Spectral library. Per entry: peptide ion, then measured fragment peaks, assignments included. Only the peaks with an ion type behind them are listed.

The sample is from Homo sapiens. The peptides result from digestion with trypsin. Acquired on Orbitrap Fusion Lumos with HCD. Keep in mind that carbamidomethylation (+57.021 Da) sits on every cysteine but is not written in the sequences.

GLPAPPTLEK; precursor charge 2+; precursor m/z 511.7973
129.102  7% "y1-H2O+"; 130.086  3% "y1-NH3+"; 141.102  17% "int PA-CO"; 143.117  19% "a2+"; 147.112  5% "y1+"; 169.097  27% "int PA";
171.112  7% "b2+"; 215.138  2% "int TL"; 268.164  5% "b3+"; 342.699  52% "y6++"; 426.744  71% "y8++"; 538.286  4% "int PPTLE";
577.333  2% "int PAPPTL"; 587.339  9% "y5+"; 666.383  2% "y6-H2O+"; 684.391  100% "y6+"; 755.428  18% "y7+"; 852.481  30% "y8+"
Estimated confidence: very high

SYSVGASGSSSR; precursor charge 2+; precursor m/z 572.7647
136.076  3% "imm Y"; 159.113  7% "int SV-CO"; 175.119  3% "y1+"; 187.107  4% "int SV"; 223.107  38% "a2+"; 226.118  2% "int SVG-H2O";
244.129  3% "int SVG"; 251.102  19% "b2+"; 315.165  2% "int SVGA"; 320.124  23% "b3-H2O+"; 338.134  13% "b3+"; 419.192  7% "b4-H2O+";
438.712  3% "y10-H2O++"; 476.213  2% "b5-H2O+"; 493.236  11% "y5+"; 547.248  1% "b6-H2O+"; 563.761  4% "precursor-H2O++"; 580.268  23% "y6+";
651.305  18% "y7+"; 690.317  4% "y8-H2O+"; 708.326  100% "y8+"; 807.394  25% "y9+"; 876.413  2% "y10-H2O+"; 894.426  59% "y10+"
Estimated confidence: very high